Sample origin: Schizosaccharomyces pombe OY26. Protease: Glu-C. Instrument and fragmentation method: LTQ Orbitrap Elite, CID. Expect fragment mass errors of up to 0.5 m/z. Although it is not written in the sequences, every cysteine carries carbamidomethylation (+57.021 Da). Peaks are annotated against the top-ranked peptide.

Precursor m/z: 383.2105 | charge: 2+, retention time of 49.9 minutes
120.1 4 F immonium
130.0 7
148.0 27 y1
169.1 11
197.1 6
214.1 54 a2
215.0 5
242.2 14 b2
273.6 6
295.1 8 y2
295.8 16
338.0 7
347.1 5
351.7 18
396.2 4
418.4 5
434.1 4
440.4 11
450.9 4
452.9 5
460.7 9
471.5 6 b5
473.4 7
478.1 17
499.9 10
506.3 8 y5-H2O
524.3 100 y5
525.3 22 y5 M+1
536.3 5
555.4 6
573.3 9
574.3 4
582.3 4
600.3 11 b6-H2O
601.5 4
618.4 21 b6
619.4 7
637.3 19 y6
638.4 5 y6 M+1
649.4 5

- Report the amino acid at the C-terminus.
  The residue is glutamate (E).

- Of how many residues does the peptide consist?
  7 residues in total.

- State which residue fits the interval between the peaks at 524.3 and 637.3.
  The residue matching the gap of 113.0 is leucine or isoleucine (L/I), residue mass 113.1.

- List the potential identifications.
  KIASAFE
Conf.: 0.98

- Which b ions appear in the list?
  b2, b5 and b6.

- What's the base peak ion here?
  The annotation at m/z 524.3 is y5, which stands for the last 5 residues (ASAFE), charge 1+.

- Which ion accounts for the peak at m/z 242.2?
  The ion at m/z 242.2 is b2, corresponding to the first 2 residues (KI), charge 1+.

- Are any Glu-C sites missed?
  Count: 0.